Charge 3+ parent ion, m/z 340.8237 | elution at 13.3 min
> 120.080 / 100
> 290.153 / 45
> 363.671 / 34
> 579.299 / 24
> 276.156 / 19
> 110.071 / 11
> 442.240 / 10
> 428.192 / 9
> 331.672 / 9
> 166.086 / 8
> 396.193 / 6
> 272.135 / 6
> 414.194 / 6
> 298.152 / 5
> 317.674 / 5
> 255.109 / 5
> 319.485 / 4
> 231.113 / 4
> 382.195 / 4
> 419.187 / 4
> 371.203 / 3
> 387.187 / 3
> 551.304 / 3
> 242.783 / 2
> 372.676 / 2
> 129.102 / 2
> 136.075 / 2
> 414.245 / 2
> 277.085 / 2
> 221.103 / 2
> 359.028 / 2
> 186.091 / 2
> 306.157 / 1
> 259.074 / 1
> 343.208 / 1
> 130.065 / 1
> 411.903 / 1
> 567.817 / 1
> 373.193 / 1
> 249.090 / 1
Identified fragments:
  166.09 y1
  272.14 b2
  371.20 b3
  442.24 b4
  579.30 b5
  290.15 b5 2+
  363.67 b6 2+
  428.19 b7 2+
  255.11 b2-NH3
  419.19 b7-H2O 2+
  343.21 a3
  414.25 a4
  551.30 a5
  249.09 int M(ox)E-CO
  259.07 int M(ox)E-H2O
  277.09 int M(ox)E
  110.07 imm H
  120.08 imm F
ID: DRVAHM(ox)EF
P(correct): 0.99
Could also be: none found
Molecular formula: C43H65N13O14S | Precursor mass error: -0.2 ppm | Bonds covered: 6 of 7 | Organism: Homo sapiens | Neutral mass: 1019.449 Da

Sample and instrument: Material from Homo sapiens was analysed. Recorded for this sample: strain: LP-1; material: cell line MHC class I immunopeptides; extract: 20% acetonitrile C18 elution. There was no protease digestion in this experiment. Instrument = Q Exactive; fragmentation = HCD.